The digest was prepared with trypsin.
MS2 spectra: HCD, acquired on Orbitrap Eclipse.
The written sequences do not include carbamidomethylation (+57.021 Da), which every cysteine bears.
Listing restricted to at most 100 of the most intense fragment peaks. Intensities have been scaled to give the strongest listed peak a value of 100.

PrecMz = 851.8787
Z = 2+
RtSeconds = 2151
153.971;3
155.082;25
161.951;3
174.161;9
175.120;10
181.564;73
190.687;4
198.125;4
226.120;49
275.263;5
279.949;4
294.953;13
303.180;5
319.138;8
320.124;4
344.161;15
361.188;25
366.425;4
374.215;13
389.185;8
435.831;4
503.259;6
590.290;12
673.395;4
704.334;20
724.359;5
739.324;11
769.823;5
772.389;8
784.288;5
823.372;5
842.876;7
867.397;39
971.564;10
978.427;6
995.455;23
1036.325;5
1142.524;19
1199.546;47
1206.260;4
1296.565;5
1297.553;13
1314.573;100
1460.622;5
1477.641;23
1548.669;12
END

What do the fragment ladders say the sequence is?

Neutral mass 1701.743 Da (precursor m/z 851.8787, 2+).

y ladder, read from the C-terminal end, beginning with water plus a proton (19.018):
y1 175.120: +156.102 = R
y? 303.180: +128.060 = tentatively Q, or A + G, order unknown
y? 374.215: +71.035 = A
y? 503.259: +129.044 = E
y? 590.290: +87.031 = S
y? 704.334: +114.044 = N
y? 867.397: +163.063 = Y
y? 995.455: +128.058 = Q
y? 1142.524: +147.069 = F
y? 1199.546: +57.022 = G
y? 1314.573: +115.027 = a gap consistent with D
y? 1477.641: +163.068 = Y
y? 1548.669: +71.028 = A
Gap between the last y ion and the whole peptide (MH+): 154.08 = tentatively G + P, order unknown

The b ladder begins at 1.007 (a proton) and is read from the N-terminus:
b2 155.082: +154.075 = tentatively G + P, order unknown
b3 226.120: +71.038 = A
b4 389.185: +163.065 = Y

That gives [154.075 Da]AY[115.027 Da]GFQYNSEA[128.060 Da]R; these steps do not settle the rest.

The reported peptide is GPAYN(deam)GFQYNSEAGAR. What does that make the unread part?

GP weighs 154.074, for the gap of 154.075.
N(deam) weighs 115.027, for the gap of 115.027.
GA weighs 128.059, for the gap of 128.060.
Whole peptide: calculated 1701.738 Da, measured 1701.743.

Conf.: 99%
Labelled peaks:
155.082: b2
175.120: y1
198.125: a3
226.120: b3
303.180: y3
320.124: internal N(deam)GF
361.188: a4
374.215: y4
389.185: b4
503.259: y5
590.290: y6
704.334: y7
739.324: y13^2
823.372: y15^2
842.876: parent-H2O^2
867.397: y8
978.427: y9-NH3
995.455: y9
1142.524: y10
1199.546: y11
1296.565: y12-H2O
1297.553: y12-NH3
1314.573: y12
1460.622: y13-NH3
1477.641: y13
1548.669: y14